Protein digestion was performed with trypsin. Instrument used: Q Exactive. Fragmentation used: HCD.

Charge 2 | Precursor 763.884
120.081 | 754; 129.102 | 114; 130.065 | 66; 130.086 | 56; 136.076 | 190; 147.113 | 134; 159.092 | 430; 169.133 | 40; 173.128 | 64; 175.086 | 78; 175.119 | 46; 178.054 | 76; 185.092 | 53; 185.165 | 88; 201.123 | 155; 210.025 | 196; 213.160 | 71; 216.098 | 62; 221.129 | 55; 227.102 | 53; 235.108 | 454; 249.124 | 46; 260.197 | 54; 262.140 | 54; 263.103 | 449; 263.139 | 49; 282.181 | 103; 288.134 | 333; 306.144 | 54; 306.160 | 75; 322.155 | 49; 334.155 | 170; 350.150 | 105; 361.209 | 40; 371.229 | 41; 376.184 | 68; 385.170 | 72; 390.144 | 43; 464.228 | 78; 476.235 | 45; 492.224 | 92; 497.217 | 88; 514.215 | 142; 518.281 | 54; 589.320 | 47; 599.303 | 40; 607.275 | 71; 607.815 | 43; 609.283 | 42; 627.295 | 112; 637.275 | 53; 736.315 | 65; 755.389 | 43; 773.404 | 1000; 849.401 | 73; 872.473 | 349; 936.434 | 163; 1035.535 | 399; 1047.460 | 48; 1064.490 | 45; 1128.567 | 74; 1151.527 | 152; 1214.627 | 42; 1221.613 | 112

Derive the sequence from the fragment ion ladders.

The precursor sits at m/z 763.884 with charge 2+, so the neutral mass is 1525.753 Da.

For the y series, read from the C-terminus and start from water plus a proton (19.018):
y1 147.113: +128.095 = K
y2 260.197: +113.084 = L/I
y4 518.281: +258.084 = a gap consistent with E + E
y5 589.320: +71.039 = A
y7 773.404: +184.084 = maybe P + S; order not shown
y8 872.473: +99.069 = V
y9 1035.535: +163.062 = Y
y10 1221.613: +186.078 = W
Going from the last y ion to the whole peptide (MH+): 305.15 = unidentified residues

Take a proton (1.007) as the start and read the b series from the N-terminus:
b(n) 306.144: +305.137 = unidentified residues
b(n) 492.224: +186.080 = W

That gives {305.137}WYV{184.084}A{258.084}LK; these steps do not settle the rest. L = Leu or Ile.

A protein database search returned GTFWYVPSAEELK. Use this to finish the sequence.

Gap 305.137 -> GTF (305.138)
Gap 184.084 -> PS (184.085)
Gap 258.084 -> EE (258.085)
Total: 1525.745 Da calculated, 1525.753 Da from the precursor.

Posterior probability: 99%
Labelled peaks: 147.113 (y1), 260.197 (y2), 518.281 (y4), 589.320 (y5), 773.404 (y7), 872.473 (y8), 1035.535 (y9), 1221.613 (y10), 306.144 (b3), 492.224 (b4), 129.102 (y1-H2O), 130.086 (y1-NH3), 371.229 (y3-H2O), 755.389 (y7-H2O), 288.134 (b3-H2O), 637.275 (b5-H2O), 464.228 (a4), 185.092 (int(PS)), 221.129 (int(TF-CO)), 249.124 (int(TF)), 263.139 (int(YV)), 306.160 (int(FW-CO)), 322.155 (int(WY-CO)), 334.155 (int(FW)), 350.150 (int(WY)), 385.170 (int(PSAE)), 497.217 (int(FWY)), 514.215 (int(PSAEE)), 627.295 (int(PSAEEL)), 120.081 (immonium F), 136.076 (immonium Y), 159.092 (immonium W)